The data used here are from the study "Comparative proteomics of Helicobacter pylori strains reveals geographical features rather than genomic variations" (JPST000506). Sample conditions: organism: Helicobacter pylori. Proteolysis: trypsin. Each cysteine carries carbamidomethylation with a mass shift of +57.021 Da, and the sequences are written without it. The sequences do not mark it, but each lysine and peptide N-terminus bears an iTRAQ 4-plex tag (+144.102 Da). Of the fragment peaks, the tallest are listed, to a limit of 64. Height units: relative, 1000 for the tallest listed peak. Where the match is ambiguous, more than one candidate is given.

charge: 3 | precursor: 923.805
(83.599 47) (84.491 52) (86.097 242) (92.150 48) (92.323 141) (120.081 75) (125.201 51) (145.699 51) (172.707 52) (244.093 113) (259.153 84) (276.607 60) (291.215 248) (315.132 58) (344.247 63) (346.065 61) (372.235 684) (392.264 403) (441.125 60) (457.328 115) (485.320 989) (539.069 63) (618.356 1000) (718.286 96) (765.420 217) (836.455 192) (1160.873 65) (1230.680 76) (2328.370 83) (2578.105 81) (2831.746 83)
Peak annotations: 86.097 = Imm-L/I | 120.081 = Imm-F | 244.093 = DQ internal | 259.153 = b1 | 291.215 = y1 | 315.132 = NEA internal | 344.247 = a2 | 372.235 = b2 | 392.264 = y2 | 457.328 = a3 | 485.320 = b3 | 618.356 = y4 | 765.420 = y5 | 836.455 = y6
Peptide: NLIPFDQM[Oxidation]TIEDLNEAFPETK
Assignment confidence: fairly confident, 90%
Modifications: oxidation on M8
Theoretical neutral mass: 2768.3822 Da
Measured neutral mass: 2768.393 Da
Residues the ladder does not order: P4-E15, P18-E19